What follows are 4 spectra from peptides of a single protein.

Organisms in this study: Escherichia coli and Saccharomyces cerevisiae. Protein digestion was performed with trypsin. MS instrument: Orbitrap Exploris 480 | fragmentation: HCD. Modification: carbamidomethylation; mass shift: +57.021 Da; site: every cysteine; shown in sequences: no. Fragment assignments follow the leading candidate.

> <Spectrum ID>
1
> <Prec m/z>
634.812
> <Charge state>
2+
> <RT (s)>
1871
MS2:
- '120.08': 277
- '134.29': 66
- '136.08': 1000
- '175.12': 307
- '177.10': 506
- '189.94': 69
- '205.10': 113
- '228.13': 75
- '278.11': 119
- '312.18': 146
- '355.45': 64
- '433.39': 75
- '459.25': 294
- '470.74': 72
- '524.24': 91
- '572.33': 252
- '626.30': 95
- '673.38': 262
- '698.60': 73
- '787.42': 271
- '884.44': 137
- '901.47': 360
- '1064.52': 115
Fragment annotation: 175.12 y1 +R | 312.18 y2 +H | 459.25 y3 +F | 572.33 y4 +I | 673.38 y5 +T | 787.42 y6 +N | 901.47 y7 +N | 205.10 b2 +GF | 884.44 y7-NH3 | 177.10 a2 | 626.30 prec-NH3++ | 278.11 internal YN | 120.08 Imm-F | 136.08 Imm-Y
Proposed sequence: GFYNNTIFHR
Match confidence: high, 99%
Could also be: none found

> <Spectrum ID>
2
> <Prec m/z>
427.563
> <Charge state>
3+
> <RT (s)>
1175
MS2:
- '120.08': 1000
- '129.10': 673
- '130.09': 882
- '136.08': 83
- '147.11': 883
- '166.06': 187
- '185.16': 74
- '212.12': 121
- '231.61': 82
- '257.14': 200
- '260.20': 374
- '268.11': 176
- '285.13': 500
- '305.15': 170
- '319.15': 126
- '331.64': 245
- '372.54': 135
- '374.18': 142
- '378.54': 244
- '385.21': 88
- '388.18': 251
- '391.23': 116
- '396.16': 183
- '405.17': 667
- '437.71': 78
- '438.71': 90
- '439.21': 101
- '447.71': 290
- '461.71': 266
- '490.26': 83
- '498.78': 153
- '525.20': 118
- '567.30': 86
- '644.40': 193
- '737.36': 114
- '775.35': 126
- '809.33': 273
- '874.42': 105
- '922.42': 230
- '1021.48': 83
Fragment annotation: 147.11 y1 +K | 260.20 y2 +I | 644.40 y6 | 391.23 y7++ +H | 498.78 y9++ +TN | 567.30 y10++ +H | 378.54 y10+++ | 285.13 b2 +FH | 319.15 b5++ +TNH | 809.33 b7 +GD | 405.17 b7++ | 922.42 b8 +I | 461.71 b8++ | 1021.48 b9 +V | 129.10 y1-H2O | 130.09 y1-NH3 | 490.26 y9-NH3++ | 396.16 b7-H2O++ | 257.14 a2 | 385.21 internal GDIV | 120.08 Imm-F
Proposed sequence: FHTNHGDIVIK
Match confidence: high, 99%
Could also be: none found

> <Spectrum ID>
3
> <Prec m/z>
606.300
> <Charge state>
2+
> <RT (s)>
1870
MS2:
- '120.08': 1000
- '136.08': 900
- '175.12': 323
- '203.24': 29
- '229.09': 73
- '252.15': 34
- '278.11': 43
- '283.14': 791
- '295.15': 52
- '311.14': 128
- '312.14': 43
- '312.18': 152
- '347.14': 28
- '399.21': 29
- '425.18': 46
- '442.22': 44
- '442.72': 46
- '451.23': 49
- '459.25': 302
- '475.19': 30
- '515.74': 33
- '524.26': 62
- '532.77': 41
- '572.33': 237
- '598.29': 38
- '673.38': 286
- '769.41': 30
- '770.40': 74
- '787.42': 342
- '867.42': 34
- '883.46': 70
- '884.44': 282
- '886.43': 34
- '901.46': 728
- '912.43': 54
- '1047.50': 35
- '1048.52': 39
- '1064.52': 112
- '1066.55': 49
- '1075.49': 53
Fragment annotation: 175.12 y1 +R | 312.18 y2 +H | 459.25 y3 +F | 572.33 y4 +I | 673.38 y5 +T | 787.42 y6 +N | 901.46 y7 +N | 451.23 y7++ | 1064.52 y8 +Y | 532.77 y8++ | 311.14 b2 +FY | 425.18 b3 +N | 295.15 y2-NH3 | 442.22 y3-NH3 | 769.41 y6-H2O | 770.40 y6-NH3 | 883.46 y7-H2O | 884.44 y7-NH3 | 442.72 y7-NH3++ | 1047.50 y8-NH3 | 524.26 y8-NH3++ | 283.14 a2 | 229.09 internal NN | 278.11 internal YN | 120.08 Imm-F | 136.08 Imm-Y
Proposed sequence: FYNNTIFHR
Match confidence: high, 99%
Could also be: none found

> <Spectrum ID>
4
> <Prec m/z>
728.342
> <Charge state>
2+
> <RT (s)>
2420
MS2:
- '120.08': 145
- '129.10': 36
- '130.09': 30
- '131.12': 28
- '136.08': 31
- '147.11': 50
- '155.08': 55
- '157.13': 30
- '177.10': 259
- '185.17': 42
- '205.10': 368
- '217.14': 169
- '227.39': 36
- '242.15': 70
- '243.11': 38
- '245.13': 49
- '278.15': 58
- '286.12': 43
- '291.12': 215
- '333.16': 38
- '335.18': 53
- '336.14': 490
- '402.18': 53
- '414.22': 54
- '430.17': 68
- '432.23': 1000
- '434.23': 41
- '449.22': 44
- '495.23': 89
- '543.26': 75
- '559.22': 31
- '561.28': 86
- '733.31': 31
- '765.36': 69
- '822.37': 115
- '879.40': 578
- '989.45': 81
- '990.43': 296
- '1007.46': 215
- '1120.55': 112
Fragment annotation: 147.11 y1 +K | 278.15 y2 +M | 335.18 y3 +G | 432.23 y4 +P | 765.36 y7 +GFE | 822.37 y8 +G | 879.40 y9 +G | 1007.46 y10 +Q | 1120.55 y11 +I | 205.10 b2 +GF | 336.14 b3 +M | 449.22 b4 +I | 129.10 y1-H2O | 130.09 y1-NH3 | 414.22 y4-H2O | 543.26 y5-H2O | 989.45 y10-H2O | 990.43 y10-NH3 | 495.23 y10-H2O++ | 177.10 a2 | 155.08 internal PG | 217.14 internal MI-CO | 242.15 internal IQ | 245.13 internal MI | 286.12 internal PGM | 120.08 Imm-F
Proposed sequence: GFMIQGGGFEPGMK
Match confidence: high, 99%
Could also be: none found

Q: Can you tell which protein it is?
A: Peptidyl-prolyl cis-trans isomerase B (ppiB, P23869, Escherichia coli).

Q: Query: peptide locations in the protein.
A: FHTNHGDIVIK (4-14), GFYNNTIFHR (34-43), FYNNTIFHR (35-43), GFMIQGGGFEPGMK (47-60).

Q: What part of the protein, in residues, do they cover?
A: Covered residues: 35/164 (21%).